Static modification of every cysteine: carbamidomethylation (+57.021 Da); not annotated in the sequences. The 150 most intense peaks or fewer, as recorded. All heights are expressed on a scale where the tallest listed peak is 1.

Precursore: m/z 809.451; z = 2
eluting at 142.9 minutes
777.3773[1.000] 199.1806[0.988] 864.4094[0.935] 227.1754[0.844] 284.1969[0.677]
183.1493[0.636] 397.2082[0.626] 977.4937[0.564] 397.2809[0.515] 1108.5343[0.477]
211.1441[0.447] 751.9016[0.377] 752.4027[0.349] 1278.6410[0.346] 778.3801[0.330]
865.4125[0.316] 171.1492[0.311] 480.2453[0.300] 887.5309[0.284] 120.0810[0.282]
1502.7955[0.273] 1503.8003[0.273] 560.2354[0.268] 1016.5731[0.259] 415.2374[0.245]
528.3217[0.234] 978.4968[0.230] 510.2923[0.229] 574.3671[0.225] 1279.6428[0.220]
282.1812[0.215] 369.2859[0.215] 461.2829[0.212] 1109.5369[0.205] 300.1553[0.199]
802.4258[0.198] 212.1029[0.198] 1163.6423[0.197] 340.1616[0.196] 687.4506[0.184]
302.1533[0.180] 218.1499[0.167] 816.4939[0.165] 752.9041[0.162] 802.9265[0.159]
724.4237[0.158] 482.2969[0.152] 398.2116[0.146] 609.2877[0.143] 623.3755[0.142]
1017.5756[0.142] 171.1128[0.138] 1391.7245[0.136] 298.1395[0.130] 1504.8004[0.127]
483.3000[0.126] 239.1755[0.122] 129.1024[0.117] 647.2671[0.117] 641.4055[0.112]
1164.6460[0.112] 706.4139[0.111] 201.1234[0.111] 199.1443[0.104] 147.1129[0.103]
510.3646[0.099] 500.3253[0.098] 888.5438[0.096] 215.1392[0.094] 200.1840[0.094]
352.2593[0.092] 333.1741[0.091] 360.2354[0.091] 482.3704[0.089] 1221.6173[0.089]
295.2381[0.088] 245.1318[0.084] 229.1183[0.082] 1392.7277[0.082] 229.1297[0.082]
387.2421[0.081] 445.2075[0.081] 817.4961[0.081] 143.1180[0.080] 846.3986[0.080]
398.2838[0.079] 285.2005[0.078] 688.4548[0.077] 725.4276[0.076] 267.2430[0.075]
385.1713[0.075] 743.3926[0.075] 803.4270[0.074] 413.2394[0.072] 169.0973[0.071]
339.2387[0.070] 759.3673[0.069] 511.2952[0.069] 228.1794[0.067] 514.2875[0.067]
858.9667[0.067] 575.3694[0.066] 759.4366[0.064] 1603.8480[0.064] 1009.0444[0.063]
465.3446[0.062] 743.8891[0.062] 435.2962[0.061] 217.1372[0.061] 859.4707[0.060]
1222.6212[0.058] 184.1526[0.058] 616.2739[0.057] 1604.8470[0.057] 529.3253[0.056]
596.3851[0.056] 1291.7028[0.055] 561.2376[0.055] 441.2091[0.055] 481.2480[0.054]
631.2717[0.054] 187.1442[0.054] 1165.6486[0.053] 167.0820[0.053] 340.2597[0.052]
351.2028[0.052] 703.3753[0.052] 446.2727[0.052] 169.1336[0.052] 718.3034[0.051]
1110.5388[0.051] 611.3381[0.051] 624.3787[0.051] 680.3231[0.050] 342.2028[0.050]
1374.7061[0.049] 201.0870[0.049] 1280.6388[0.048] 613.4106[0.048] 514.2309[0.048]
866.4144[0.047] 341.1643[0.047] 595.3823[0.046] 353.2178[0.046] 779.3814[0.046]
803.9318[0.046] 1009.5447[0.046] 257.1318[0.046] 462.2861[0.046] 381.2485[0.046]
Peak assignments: immonium F (120.0810), y1-H2O (129.1024), int IG-CO (143.1180), y1 (147.1129), int PA (169.0973), int IG (171.1128), a2 (199.1806), a2 isotope (200.1840), int AE (201.0870), y2-NH3 (201.1234), int LM-CO (217.1372), y2 (218.1499), b2 (227.1754), b2 isotope (228.1794), int LM (245.1318), int IIG (284.1969), int IIG isotope (285.2005), int PAE (298.1395), int GLM (302.1533), y3 (333.1741), b3 (340.2597), a4 (369.2859), int SPAE (385.1713), b4 (397.2809), b4 isotope (398.2838), int IGLM (415.2374), int PAEF (445.2075), y4 (480.2453), y4 isotope (481.2480), a5 (482.3704), b5 (510.3646), int PAEFD (560.2354), int PAEFD isotope (561.2376), y5 (609.2877), a6 (613.4106), int PAEFDA (631.2717), b6 (641.4055), y6 (680.3231), y7-H2O (759.3673), y7 (777.3773), y7 isotope (778.3801), y7 2nd isotope (779.3814), y8-H2O (846.3986), y8 (864.4094), y8 isotope (865.4125), y8 2nd isotope (866.4144), y9 (977.4937), y9 isotope (978.4968), y10 (1108.5343), y10 isotope (1109.5369), y10 2nd isotope (1110.5388), y11 (1221.6173), y11 isotope (1222.6212), y12 (1278.6410), y12 isotope (1279.6428), y12 2nd isotope (1280.6388), y13-NH3 (1374.7061), y13 (1391.7245), y13 isotope (1392.7277)
Candidates, best first:
* LIIGLMLSPAEFDAK [99%]
Mods: none
Monoisotopic mass: 1616.8848 Da
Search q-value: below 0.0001
Another precursor seems to contribute: VVPLADILTPNQFEAELLTGRK, 3+, precursor 808.79. Ions: b2 (199.1443), y3 (360.2354), y4 (461.2829), y5 (574.3671), y6 (687.4506), y7 (816.4939), y8 (887.5309), y9 (1016.5731), y10 (1163.6423), y11 (1291.7028), y13 (1502.7955), y14 (1603.8480)

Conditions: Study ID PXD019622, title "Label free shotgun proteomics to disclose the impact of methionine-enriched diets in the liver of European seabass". The sample is from Dicentrarchus labrax. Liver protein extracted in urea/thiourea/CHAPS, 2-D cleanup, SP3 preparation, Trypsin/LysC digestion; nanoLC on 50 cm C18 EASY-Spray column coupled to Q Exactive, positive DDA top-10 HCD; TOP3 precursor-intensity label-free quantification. Sample details: material: liver; time: 85 days of feeding. Peptides were produced with trypsin as the protease. The data come from Q Exactive.